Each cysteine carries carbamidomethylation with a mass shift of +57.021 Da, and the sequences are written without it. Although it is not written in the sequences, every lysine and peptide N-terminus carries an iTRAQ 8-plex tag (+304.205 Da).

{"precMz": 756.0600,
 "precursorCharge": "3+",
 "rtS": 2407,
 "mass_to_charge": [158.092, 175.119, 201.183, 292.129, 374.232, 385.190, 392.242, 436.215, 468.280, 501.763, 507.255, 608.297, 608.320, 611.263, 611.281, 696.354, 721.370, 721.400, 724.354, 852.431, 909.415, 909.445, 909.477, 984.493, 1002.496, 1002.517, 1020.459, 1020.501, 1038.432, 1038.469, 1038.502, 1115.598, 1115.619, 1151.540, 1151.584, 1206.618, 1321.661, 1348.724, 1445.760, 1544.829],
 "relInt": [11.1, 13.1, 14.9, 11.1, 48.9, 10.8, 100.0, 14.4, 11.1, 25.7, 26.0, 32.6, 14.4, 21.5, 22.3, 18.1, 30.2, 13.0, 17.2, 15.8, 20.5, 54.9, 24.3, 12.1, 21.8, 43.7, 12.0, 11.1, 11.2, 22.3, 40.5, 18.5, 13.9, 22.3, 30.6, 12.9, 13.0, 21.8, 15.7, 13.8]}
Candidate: SPPSGSQGLLEGMLTASSSR
How sure: 0.99
Not ruled out: none close
Modifications: only the fixed ones; Elemental formula: C87[13C]7H160N27[15N]O34S; Calculated monoisotopic mass: 2265.1578 Da; Mass error: +0.2 ppm; Matched intensity: 52%; Bonds covered: 12 of 19; From protein: FACT complex subunit SSRP1 (TNKS1BP1, A0ABI7YJM3); Protein positions: 1471-1490; Neutral mass: 2265.158 Da; Stretches of unproven order: P2-Q7
Peak labels:
y1-NH3: 158.092
y1: 175.119
b1: 392.242
y4: 436.215
y5: 507.255
y6: 608.297
y7: 721.370
y8: 852.431
y9: 909.445
b8-H2O: 984.493
b8: 1002.517
y10-H2O: 1020.459
y10: 1038.502
b9: 1115.598
y11: 1151.584
y13: 1321.661

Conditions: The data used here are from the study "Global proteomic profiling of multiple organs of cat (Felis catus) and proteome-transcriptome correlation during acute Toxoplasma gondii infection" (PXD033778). The sample was taken from Felis catus. Conditions of this sample: time: 7 days post-infection. Peptides were produced with trypsin as the protease. Instrument for these spectra: TripleTOF 5600.